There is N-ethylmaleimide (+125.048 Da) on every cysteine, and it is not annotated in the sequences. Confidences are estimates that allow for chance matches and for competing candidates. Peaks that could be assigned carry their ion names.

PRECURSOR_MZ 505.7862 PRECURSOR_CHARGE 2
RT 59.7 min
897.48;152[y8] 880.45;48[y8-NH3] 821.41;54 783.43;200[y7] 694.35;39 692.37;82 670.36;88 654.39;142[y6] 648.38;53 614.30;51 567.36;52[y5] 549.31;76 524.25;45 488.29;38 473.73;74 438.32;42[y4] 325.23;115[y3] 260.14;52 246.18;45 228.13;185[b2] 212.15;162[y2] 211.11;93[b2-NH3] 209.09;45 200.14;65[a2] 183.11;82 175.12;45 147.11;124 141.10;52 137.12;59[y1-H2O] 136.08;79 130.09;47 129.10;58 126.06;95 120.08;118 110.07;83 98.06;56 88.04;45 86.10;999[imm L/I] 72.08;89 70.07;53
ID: LNESEILGK(+8)
ID confidence: 0.99
Elemental formula: C37[13C]6H75N9[15N]2O16
Monoisotopic mass: 1009.5535 Da
Cleavages seen: 7 of 8
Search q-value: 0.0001
Observed mass: 1009.558 Da
Order not shown by the fragments: G8-K9

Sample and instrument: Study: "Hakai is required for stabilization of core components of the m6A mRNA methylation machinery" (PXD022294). Biological source: Drosophila melanogaster. Conditions of this sample: strain: S2R+; material: cells; silac mix: Hakai knockdown (heavy) vs lacZ control knockdown (light), forward. Proteolysis: trypsin. The peptide ions were fragmented by HCD; the mass spectrometer was Q Exactive Plus.